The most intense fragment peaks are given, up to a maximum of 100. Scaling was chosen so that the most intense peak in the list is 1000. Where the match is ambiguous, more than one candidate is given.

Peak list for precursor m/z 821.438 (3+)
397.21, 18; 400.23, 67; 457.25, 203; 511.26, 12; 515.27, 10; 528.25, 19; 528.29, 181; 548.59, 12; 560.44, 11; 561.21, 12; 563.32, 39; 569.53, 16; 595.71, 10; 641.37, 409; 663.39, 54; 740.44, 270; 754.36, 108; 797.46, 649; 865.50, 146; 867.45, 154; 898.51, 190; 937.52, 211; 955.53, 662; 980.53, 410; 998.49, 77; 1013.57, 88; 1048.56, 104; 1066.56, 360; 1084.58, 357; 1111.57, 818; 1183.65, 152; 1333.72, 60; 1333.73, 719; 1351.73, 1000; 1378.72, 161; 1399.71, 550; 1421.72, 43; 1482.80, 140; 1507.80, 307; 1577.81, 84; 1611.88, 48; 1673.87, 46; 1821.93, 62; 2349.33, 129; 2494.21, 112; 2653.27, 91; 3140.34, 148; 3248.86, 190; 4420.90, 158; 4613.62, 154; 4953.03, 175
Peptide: GHFGAGNILIMPAVEGTGVIAGGPAR
Match probability: 0.99
Intensity explained: 64% | Source protein: Small ribosomal subunit protein uS5 (rpsE, Q18CH3) | Order not shown by the fragments: G1-I8, P12-A13, G23-R26
Interpreted peaks: 397.21 = internal-PAVE, 400.23 = y4, 457.25 = y5, 511.26 = y6-17, 528.29 = y6, 641.37 = y7, 740.44 = y8, 754.36 = b8, 797.46 = y9, 867.45 = b9, 898.51 = y10, 937.52 = y11-18, 955.53 = y11, 980.53 = b10, 1066.56 = y12-18, 1084.58 = y12, 1111.57 = b11, 1183.65 = y13, 1333.72 = y15-18, 1351.73 = y15, 1378.72 = b14, 1821.93 = b19

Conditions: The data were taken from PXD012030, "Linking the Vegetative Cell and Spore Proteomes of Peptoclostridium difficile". This sample is of Clostridioides difficile 630 origin. Proteins were subjected to digestion with trypsin.